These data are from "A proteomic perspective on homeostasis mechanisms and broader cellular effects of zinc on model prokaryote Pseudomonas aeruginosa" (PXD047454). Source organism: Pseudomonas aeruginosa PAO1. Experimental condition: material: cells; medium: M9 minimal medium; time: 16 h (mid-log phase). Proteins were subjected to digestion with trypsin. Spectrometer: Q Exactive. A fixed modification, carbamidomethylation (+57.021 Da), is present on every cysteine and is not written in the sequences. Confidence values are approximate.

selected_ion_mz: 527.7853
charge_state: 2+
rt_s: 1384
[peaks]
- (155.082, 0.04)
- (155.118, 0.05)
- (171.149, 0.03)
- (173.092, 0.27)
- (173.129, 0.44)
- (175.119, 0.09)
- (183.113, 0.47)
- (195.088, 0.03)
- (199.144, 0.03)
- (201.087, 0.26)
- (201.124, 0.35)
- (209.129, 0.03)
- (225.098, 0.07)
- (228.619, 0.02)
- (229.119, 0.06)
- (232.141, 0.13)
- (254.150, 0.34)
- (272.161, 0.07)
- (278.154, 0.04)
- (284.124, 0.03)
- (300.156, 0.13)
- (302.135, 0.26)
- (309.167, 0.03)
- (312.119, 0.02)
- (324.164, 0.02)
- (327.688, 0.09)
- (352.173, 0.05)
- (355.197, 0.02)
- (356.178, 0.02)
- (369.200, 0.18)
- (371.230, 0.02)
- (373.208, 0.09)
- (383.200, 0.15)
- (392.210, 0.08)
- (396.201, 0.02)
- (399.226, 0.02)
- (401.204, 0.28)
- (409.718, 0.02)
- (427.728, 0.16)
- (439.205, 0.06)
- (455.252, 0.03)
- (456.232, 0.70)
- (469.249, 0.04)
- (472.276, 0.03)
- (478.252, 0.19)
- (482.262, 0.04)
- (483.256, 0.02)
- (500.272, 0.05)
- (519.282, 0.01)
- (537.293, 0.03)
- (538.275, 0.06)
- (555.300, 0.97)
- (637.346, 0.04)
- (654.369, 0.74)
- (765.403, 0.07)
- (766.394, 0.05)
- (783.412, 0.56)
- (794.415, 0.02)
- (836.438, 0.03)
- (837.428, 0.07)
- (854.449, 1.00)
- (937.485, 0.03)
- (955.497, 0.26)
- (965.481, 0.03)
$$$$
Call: VTAEVVSHGR
Posterior probability: 0.99
Modifications: none | Intensity explained: 94% | From protein: Large ribosomal subunit protein bL21 (rplU, Q9HVL6) | Residues: 59-68 | Species: Pseudomonas aeruginosa | Order not fixed by the main ion series: none
Interpreted peaks: 175.119 = y1; 232.141 = y2; 369.200 = y3; 456.232 = y4; 555.300 = y5; 278.154 = y5 2+; 654.369 = y6; 327.688 = y6 2+; 783.412 = y7; 392.210 = y7 2+; 854.449 = y8; 427.728 = y8 2+; 955.497 = y9; 478.252 = y9 2+; 201.124 = b2; 272.161 = b3; 401.204 = b4; 500.272 = b5; 352.173 = y3-NH3; 439.205 = y4-NH3; 537.293 = y5-H2O; 538.275 = y5-NH3; 637.346 = y6-NH3; 765.403 = y7-H2O; 836.438 = y8-H2O; 837.428 = y8-NH3; 937.485 = y9-H2O; 469.249 = y9-H2O 2+; 183.113 = b2-H2O; 254.150 = b3-H2O; 482.262 = b5-H2O; 173.129 = a2; 373.208 = a4; 472.276 = a5; 155.082 = int TA-H2O; 171.149 = int VV-CO; 173.092 = int TA; 195.088 = int HG; 199.144 = int VV; 201.087 = int AE; 225.098 = int SH; 229.119 = int EV; 284.124 = int TAE-H2O; 300.156 = int AEV; 302.135 = int TAE; 324.164 = int VSH; 399.226 = int AEVV